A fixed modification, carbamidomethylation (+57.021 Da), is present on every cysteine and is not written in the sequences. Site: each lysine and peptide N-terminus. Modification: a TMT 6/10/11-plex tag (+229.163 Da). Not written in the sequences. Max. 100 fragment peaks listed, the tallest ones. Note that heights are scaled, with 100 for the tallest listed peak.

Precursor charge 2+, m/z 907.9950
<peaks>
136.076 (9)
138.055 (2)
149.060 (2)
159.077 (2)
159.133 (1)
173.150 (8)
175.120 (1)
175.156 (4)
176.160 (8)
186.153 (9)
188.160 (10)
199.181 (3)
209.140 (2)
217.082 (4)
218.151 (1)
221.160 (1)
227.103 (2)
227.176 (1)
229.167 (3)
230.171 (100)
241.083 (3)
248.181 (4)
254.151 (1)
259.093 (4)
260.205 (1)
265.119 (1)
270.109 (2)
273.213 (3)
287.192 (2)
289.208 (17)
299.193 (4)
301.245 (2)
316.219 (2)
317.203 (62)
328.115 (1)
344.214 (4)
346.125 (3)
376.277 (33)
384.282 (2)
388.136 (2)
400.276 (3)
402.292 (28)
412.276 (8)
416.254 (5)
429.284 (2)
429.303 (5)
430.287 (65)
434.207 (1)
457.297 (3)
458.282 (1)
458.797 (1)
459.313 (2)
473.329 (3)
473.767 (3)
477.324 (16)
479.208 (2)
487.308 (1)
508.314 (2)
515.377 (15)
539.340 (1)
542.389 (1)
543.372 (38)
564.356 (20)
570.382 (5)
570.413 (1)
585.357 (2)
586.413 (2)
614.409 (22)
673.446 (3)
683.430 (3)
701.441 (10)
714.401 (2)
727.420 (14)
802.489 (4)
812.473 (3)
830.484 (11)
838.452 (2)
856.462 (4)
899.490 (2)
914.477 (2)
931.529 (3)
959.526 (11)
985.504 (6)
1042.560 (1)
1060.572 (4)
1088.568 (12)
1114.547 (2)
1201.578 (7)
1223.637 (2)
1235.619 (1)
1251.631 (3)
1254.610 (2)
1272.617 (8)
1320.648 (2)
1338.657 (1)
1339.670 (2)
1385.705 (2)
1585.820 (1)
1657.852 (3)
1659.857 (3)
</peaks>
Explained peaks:
y1 376.277
y2 477.324
y3 564.356
y4 727.420
y5 856.462
y6 985.504
y7 1114.547
y8 1201.578
y9 1272.617
y10 1385.705
b1 317.203
b2 430.287
b3 543.372
b4 614.409
b5 701.441
b6 830.484
b7 959.526
b8 1088.568
b9 1251.631
b10 1338.657
y2-18 459.313
y5-18 838.452
y9-18 1254.610
b2-18 412.276
b5-18 683.430
b6-18 812.473
b10-18 1320.648
a1 289.208
a2 402.292
a3 515.377
a4 586.413
a5 673.446
a6 802.489
a7 931.529
a8 1060.572
a9 1223.637
int. AS 159.077
int. LI-28 199.181
int. SE 217.082
int. LI 227.176
int. EE-18 241.083
int. EE 259.093
int. SEE-18 328.115
int. SEE 346.125
int. EEE 388.136
Y immonium 136.076
intact tag 230.171
b10 M+1 1339.670
Assignment: SLIASEEEYSTK (confident)
Modified residues: only the fixed ones; Elemental formula: C74[13C]8H133N15[15N]2O28; Share of listed intensity explained: 80%; Backbone bonds with an ion: 11 of 11; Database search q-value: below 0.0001; Observed mass: 1813.975 Da; Residues whose order the peaks leave open: none

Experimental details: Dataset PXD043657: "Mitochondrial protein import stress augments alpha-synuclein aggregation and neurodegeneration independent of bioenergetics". The sample originates from Mus musculus. Sample details: material: spinal cord, Triton X-100 insoluble fraction; extract: 0.5% Triton X-100 insoluble fraction. Enzymatic digestion was performed using trypsin. Acquisition was done on Orbitrap Fusion Lumos.